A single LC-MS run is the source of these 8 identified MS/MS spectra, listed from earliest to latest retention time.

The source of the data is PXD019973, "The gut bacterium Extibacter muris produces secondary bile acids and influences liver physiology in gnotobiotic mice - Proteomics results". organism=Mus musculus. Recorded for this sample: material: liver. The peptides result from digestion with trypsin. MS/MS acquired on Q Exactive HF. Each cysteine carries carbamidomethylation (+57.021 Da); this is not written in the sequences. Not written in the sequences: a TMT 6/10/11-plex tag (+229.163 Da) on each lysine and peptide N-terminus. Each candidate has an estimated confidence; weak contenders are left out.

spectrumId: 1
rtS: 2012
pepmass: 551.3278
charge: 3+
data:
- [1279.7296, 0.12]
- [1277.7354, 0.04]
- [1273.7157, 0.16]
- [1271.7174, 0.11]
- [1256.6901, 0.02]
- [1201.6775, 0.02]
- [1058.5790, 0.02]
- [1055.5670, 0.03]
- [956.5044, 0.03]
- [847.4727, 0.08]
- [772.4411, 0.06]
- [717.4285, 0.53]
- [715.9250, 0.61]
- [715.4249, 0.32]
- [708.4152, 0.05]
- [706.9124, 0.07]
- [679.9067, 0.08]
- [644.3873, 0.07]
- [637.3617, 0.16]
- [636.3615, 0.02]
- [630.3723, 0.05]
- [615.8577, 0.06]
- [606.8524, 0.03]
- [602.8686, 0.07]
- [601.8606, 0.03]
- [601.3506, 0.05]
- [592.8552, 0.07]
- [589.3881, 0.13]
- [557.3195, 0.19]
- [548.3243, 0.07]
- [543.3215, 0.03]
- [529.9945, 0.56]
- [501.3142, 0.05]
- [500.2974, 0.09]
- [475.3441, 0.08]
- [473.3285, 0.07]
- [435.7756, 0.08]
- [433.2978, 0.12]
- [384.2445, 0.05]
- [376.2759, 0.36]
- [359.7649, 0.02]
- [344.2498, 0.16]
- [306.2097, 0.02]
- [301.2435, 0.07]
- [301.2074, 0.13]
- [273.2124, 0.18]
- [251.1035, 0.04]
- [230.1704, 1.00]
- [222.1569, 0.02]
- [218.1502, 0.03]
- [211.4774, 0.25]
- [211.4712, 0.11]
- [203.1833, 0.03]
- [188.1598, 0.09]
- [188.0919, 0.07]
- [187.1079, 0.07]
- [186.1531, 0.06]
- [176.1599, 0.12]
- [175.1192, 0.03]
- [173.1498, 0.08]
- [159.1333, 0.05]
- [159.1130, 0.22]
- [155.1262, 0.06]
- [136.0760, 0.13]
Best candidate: AM[Oxidation]KEENVK
P(correct): 90%
Precursor error: +2.0 ppm; Bonds covered: 6 of 7; Protein's organism: Mus musculus; Stretches of unproven order: none
What each peak is:
y1 376.2759
y2 475.3441
y3 589.3881
y5 847.4727
y6(2+) 602.8686
b1 301.2074
b2-CH4SO 384.2445
a1 273.2124
parent-CH4SO(3+) 529.9945
tag ion 230.1704

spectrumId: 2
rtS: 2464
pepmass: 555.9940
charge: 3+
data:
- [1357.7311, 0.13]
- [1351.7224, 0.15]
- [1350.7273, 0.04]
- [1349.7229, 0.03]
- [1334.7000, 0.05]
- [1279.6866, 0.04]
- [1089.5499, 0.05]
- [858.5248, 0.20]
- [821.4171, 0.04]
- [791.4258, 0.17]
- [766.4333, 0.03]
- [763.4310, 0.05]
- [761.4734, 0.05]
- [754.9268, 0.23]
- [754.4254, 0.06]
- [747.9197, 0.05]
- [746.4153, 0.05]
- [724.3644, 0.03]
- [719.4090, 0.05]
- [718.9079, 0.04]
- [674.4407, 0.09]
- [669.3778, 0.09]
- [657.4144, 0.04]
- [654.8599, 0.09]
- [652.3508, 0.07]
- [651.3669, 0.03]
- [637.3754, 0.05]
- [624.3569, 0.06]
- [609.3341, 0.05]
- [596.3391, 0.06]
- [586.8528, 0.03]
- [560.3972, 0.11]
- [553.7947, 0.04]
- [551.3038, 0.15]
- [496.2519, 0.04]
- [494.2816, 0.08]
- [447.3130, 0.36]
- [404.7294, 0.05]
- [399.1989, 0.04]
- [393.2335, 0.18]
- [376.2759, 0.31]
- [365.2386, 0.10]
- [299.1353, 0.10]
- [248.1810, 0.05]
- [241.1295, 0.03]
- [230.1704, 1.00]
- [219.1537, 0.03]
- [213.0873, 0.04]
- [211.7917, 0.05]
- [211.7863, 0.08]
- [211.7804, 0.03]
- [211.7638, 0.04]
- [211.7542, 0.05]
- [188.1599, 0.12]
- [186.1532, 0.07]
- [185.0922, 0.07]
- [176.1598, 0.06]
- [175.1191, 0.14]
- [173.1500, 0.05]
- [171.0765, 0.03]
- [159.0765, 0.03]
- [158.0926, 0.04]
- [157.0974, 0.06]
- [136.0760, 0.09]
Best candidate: YTGTRPSNLAK
P(correct): 99%
Precursor error: -0.8 ppm; Bonds covered: 10 of 10; Stretches of unproven order: none
What each peak is:
y1 376.2759
y2 447.3130
y3 560.3972
y4 674.4407
y5 761.4734
y6 858.5248
y9(2+) 586.8528
y10(2+) 637.3754
b1 393.2335
b2 494.2816
b3 551.3038
b4 652.3508
b5(2+) 404.7294
b8(2+) 553.7947
y4-NH3 657.4144
b5-NH3 791.4258
b8-NH3 1089.5499
a1 365.2386
a4 624.3569
int. PSN 299.1353
immonium Y 136.0760
tag ion 230.1704

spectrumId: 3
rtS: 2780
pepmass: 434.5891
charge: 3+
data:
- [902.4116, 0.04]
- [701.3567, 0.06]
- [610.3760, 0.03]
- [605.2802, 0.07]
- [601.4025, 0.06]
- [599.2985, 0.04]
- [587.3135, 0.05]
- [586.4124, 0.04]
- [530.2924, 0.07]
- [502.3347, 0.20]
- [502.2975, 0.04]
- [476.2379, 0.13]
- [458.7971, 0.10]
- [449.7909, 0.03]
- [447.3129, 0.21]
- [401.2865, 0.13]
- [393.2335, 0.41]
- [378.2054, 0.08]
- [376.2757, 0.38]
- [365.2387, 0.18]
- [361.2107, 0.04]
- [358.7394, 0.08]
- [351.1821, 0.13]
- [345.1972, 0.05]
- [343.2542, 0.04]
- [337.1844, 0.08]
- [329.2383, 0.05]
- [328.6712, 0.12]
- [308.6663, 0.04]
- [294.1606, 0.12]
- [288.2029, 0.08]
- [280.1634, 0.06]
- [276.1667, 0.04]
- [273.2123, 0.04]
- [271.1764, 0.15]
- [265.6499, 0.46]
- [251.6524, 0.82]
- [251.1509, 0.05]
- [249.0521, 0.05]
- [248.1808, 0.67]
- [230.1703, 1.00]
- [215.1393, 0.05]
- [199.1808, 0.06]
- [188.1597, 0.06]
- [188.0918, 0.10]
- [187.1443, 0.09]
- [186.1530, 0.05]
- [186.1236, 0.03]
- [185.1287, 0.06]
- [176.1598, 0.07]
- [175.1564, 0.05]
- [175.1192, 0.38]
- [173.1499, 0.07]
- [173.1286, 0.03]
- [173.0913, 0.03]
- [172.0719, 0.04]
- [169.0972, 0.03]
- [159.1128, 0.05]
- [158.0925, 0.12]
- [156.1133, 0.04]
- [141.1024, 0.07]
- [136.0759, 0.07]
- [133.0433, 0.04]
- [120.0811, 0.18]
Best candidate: YHGNVTLLR
P(correct): 99%
Precursor error: +0.0 ppm; Bonds covered: 8 of 8; Protein's organism: Mus musculus; Stretches of unproven order: none
What each peak is:
y1 175.1192
y2 288.2029
y3 401.2865
y4 502.3347
y5 601.4025
b1 393.2335
b2 530.2924
b2(2+) 265.6499
b3 587.3135
b3(2+) 294.1606
b4 701.3567
b4(2+) 351.1821
y1-NH3 158.0925
y2-NH3 271.1764
a1 365.2387
a2 502.2975
immonium Y 136.0759
tag ion 230.1703

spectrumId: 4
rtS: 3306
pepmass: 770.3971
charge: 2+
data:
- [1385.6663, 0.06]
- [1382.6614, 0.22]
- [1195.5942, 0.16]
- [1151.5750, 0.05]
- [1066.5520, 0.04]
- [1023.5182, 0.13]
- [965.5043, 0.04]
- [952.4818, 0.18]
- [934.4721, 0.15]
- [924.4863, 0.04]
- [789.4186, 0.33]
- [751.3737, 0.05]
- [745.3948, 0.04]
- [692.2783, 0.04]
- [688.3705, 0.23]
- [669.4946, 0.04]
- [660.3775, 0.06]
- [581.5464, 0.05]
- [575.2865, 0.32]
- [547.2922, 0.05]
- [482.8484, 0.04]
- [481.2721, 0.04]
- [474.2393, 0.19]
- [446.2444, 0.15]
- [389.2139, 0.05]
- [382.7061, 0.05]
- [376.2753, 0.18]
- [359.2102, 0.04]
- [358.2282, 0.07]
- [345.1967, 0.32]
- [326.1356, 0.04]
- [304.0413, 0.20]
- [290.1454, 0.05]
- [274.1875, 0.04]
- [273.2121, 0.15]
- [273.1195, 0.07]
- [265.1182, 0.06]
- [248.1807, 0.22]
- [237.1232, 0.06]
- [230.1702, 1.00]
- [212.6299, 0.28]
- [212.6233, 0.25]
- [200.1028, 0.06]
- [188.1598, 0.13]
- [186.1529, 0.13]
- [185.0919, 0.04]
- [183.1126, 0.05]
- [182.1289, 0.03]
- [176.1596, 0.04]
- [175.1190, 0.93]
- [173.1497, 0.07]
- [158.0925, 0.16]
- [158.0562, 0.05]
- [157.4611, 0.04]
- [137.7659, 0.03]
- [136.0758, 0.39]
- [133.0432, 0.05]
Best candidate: DETLTYAQVDR
P(correct): 99%
Precursor error: +1.1 ppm; Bonds covered: 10 of 10; Protein's organism: Mus musculus; Stretches of unproven order: none
What each peak is:
y1 175.1190
y2 290.1454
y3 389.2139
y6 751.3737
y8 965.5043
y9 1066.5520
y10 1195.5942
b1 345.1967
b2 474.2393
b3 575.2865
b4 688.3705
b5 789.4186
b6 952.4818
b7 1023.5182
b8 1151.5750
y1-NH3 158.0925
y2-NH3 273.1195
b6-H2O 934.4721
a2 446.2444
a3 547.2922
a4 660.3775
a6 924.4863
int. AQ 200.1028
int. TY-CO 237.1232
int. TY 265.1182
immonium Y 136.0758
tag ion 230.1702

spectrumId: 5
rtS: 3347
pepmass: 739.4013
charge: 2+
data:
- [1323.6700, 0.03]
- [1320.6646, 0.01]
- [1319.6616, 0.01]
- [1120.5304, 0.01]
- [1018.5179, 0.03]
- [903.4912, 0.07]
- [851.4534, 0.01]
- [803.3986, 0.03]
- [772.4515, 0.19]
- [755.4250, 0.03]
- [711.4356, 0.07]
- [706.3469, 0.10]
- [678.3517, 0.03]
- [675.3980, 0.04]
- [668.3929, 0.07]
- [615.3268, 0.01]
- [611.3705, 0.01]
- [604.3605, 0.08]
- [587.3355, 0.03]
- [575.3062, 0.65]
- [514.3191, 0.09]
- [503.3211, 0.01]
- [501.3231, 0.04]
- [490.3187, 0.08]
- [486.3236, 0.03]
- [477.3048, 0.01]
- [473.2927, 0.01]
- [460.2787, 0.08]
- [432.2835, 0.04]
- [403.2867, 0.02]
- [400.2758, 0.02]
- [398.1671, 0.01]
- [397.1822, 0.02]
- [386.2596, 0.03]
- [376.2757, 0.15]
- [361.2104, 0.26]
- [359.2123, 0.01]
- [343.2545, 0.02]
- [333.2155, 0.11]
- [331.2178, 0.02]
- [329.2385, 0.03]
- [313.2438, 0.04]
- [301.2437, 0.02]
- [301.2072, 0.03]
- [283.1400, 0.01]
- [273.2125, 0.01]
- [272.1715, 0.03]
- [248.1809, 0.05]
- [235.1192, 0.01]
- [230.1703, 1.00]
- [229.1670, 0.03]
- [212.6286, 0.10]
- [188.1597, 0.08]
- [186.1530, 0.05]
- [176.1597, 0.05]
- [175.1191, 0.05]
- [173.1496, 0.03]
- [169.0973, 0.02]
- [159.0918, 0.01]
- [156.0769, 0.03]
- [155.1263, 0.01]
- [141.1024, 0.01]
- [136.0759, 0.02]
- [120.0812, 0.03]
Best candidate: MVDMPANNK
P(correct): 99%
Precursor error: +3.1 ppm; Bonds covered: 8 of 8; Protein's organism: Mus musculus; Stretches of unproven order: none
What each peak is:
y1 376.2757
y2 490.3187
y3 604.3605
y4 675.3980
y5 772.4515
y6 903.4912
y7 1018.5179
b1 361.2104
b2 460.2787
b3 575.3062
b4 706.3469
b5 803.3986
y2-NH3 473.2927
y3-NH3 587.3355
y5-NH3 755.4250
a1 333.2155
a2 432.2835
a4 678.3517
int. PA-CO 141.1024
int. PA 169.0973
int. PAN 283.1400
int. PANN 397.1822
tag ion 230.1703

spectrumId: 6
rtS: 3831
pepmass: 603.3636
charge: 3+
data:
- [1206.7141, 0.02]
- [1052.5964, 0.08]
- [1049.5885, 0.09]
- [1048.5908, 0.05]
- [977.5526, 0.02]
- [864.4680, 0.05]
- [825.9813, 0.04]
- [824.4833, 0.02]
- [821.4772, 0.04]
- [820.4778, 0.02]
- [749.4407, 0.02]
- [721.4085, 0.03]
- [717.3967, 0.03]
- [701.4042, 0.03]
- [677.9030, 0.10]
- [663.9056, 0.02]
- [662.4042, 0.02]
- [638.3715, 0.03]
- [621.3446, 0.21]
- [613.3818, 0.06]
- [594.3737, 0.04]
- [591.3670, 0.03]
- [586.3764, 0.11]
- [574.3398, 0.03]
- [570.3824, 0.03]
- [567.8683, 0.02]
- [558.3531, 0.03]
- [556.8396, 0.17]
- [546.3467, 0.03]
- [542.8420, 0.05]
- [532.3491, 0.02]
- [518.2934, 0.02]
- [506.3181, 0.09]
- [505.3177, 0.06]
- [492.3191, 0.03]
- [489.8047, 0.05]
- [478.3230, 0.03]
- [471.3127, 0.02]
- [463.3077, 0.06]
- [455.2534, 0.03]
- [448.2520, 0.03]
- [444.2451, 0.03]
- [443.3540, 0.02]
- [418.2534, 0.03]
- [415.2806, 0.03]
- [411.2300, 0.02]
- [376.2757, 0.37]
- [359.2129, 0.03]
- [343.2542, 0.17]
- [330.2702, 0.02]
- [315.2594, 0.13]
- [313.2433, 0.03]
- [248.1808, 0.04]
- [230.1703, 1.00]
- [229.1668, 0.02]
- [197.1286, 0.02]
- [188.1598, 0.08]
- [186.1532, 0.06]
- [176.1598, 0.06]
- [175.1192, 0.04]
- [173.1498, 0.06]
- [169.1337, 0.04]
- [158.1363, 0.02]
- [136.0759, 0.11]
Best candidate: LYDKIDPEK
P(correct): 99%
Precursor error: -0.6 ppm; Bonds covered: 8 of 8; Protein's organism: Mus musculus; Stretches of unproven order: none
What each peak is:
y1 376.2757
y2 505.3177
y4 717.3967
y6(2+) 594.3737
b1 343.2542
b2 506.3181
b3 621.3446
b4(2+) 489.8047
b5(2+) 546.3467
b6 1206.7141
a1 315.2594
a2 478.3230
int. DKI 586.3764
int. DKID 701.4042
int. YDKI 749.4407
immonium Y 136.0759
tag ion 230.1703

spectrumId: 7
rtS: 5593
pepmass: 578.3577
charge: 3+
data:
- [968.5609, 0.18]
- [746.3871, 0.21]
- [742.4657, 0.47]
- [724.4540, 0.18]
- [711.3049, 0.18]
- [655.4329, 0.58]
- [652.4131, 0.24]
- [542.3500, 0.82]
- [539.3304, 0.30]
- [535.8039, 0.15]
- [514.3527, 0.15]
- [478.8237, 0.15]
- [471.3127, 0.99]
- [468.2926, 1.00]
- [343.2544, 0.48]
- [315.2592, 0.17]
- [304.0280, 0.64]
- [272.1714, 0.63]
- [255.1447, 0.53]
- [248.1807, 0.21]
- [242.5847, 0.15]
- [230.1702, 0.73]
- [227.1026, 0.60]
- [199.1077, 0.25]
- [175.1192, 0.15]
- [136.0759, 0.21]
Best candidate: LQALSPELLAPVPR
P(correct): 99%
Precursor error: +3.6 ppm; Bonds covered: 11 of 13; Protein's organism: Mus musculus; Stretches of unproven order: P6-E7, P11-V12
What each peak is:
y1 175.1192
y2 272.1714
y4 468.2926
y5 539.3304
y6 652.4131
b1 343.2544
b2 471.3127
b3 542.3500
b4 655.4329
b5 742.4657
b7 968.5609
y2-NH3 255.1447
b5-H2O 724.4540
a1 315.2592
a3 514.3527
int. PE-CO 199.1077
int. PE 227.1026
tag ion 230.1702

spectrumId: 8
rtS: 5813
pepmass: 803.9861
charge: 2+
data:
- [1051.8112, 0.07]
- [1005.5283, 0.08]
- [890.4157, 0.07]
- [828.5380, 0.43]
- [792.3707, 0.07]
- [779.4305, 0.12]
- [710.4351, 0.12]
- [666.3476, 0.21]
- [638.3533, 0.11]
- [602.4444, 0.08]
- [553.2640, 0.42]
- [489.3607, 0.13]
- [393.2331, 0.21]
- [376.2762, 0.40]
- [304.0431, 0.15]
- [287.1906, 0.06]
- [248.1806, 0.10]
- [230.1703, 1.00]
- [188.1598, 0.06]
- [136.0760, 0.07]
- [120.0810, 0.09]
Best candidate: YCLLPEILK
P(correct): 99%
Precursor error: +0.4 ppm; Bonds covered: 7 of 8; Protein's organism: Mus musculus; Stretches of unproven order: P5-E6
What each peak is:
y1 376.2762
y2 489.3607
y3 602.4444
y5 828.5380
b1 393.2331
b2 553.2640
b3 666.3476
b4 779.4305
b6 1005.5283
a3 638.3533
immonium Y 136.0760
tag ion 230.1703